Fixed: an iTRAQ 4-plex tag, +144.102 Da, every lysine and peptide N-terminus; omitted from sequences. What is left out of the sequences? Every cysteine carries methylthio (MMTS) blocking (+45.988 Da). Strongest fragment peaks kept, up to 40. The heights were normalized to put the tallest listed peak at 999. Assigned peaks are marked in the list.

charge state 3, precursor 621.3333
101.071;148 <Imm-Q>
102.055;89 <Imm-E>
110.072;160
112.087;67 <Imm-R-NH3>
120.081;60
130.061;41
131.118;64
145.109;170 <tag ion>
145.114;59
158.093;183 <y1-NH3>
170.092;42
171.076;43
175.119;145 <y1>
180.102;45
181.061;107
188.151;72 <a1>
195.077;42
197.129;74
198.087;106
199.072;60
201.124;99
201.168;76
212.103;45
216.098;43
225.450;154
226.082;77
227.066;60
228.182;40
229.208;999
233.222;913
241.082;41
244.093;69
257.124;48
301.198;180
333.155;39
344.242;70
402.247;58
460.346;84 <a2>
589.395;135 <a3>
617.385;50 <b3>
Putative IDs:
* AKEEQELQDIQSR	tentative, 60%
Neutral mass: 1860.978 Da

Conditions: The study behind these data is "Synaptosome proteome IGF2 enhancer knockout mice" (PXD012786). The sample comes from Mus musculus. Conditions of this sample: strain: 129S1 background; material: striatal synaptosomes; itraq channels: wild type and Igf2 enhancer knockout striatum pools. Proteins were proteolysed with trypsin. The spectra were recorded on Q Exactive.